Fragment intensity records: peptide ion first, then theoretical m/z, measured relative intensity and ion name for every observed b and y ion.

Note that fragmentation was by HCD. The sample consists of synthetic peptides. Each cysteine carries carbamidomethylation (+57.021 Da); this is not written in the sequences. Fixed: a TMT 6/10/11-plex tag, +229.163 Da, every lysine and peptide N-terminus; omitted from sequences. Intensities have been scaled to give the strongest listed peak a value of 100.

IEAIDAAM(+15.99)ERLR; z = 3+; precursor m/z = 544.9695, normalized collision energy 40
175.119	66	y1
222.656	23	y3^2
287.177	12	y4^2
288.203	16	y2
343.254	22	b1
431.732	11	y7^2
444.304	13	y3
472.297	55	b2
543.334	100	b3
573.347	3	y4
656.418	23	b4
771.445	82	b5
842.482	14	b6
913.519	7	b7

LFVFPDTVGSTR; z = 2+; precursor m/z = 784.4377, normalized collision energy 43
175.119	41	y1
276.167	9	y2
343.254	100	b1
363.199	6	y3
420.220	12	y4
490.323	100	b2
519.289	9	y5
589.391	64	b3
620.336	91	y6
735.363	4	y7
736.460	36	b4
832.416	25	y8
948.539	11	b6
979.484	12	y9
1049.587	4	b7
1078.553	9	y10
1225.621	14	y11

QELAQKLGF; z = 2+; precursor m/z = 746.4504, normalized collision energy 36
166.086	7	y1
358.229	61	b1
487.271	85	b2
503.318	8	y7^2
578.858	100	b6^2
600.355	62	b3
635.400	63	b7^2
663.911	42	b8^2
671.393	85	b4
693.450	44	y4
799.451	63	b5
821.508	37	y5
892.545	60	y6
1005.629	43	y7
1134.672	49	y8

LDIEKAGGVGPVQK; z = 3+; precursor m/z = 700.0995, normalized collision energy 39
343.254	29	b1
350.731	4	y4^2
376.276	60	y1
379.242	3	y5^2
428.776	1	y6^2
457.287	4	y7^2
458.281	100	b2
504.334	55	y2
529.337	28	b5^2
564.855	15	b6^2
571.365	19	b3
593.366	19	b7^2
603.403	10	y3
621.877	61	b8^2
671.411	33	b9^2
699.945	59	y10^2
748.448	4	b11^2
757.477	66	y5
764.467	11	y11^2
797.982	15	b12^2
821.009	26	y12^2
856.545	12	y6
862.011	10	b13^2
878.522	16	y13^2
913.567	11	y7
970.588	49	y8
1041.625	16	y9
1057.666	5	b5
1128.703	4	b6
1185.724	6	b7
1242.746	10	b8
1341.814	4	b9
1398.836	4	b10

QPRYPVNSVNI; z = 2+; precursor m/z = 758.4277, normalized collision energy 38
132.102	7	y1
246.145	33	y2
358.229	81	b1
436.253	7	b5^2
485.787	12	b6^2
542.809	48	b7^2
586.325	100	b8^2
611.383	12	b3
635.859	40	b9^2
692.880	57	b10^2
742.409	4	y7
774.446	5	b4
970.567	7	b6
1084.610	9	b7
1158.627	34	y10
1171.642	18	b8
1270.711	8	b9